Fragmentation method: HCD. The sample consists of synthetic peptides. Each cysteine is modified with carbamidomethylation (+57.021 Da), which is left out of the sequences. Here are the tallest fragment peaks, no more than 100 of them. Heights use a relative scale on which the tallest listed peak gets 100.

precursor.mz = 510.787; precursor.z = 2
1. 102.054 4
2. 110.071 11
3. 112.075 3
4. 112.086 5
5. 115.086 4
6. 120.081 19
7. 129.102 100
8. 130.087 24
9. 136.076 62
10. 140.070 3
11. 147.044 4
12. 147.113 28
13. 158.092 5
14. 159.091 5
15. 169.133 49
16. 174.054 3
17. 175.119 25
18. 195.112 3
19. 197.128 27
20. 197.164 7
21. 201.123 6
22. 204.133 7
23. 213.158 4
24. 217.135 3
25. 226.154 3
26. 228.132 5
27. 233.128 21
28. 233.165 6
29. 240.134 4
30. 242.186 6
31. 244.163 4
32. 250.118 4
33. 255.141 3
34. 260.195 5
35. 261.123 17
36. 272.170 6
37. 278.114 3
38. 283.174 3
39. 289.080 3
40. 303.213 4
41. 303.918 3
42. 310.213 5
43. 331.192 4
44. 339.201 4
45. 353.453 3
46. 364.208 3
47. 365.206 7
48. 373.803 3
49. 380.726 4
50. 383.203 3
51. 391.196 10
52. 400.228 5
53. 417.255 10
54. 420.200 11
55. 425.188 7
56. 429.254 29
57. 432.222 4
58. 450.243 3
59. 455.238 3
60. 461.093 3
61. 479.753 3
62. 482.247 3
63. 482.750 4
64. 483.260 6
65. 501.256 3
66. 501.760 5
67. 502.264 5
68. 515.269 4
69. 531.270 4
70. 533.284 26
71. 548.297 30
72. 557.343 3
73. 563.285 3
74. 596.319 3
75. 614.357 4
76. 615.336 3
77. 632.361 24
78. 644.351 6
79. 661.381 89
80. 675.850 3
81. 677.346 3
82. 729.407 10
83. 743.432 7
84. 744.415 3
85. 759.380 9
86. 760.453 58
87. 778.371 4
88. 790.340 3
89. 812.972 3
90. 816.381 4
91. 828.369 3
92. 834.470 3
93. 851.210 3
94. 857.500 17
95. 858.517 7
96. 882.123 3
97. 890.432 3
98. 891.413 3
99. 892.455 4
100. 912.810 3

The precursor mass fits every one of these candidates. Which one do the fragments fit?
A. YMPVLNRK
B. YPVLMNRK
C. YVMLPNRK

Answer: B (YPVLMNRK).

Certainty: 99%
Fragment matches:
immonium R-NH3: 112.086
y1-H2O: 129.102
y1-NH3: 130.087
immonium Y: 136.076
y1: 147.113
internal PV-CO: 169.133
internal PV: 197.128
internal VL: 213.158
a2: 233.128
b2: 261.123
y2: 303.213
internal PVL: 310.213
y5²⁺: 331.192
y6²⁺: 380.726
y3-NH3: 400.228
y3: 417.255
y7²⁺: 429.254
y4-NH3: 531.270
y4: 548.297
y5-NH3: 644.351
y5: 661.381
y6: 760.453
y7: 857.500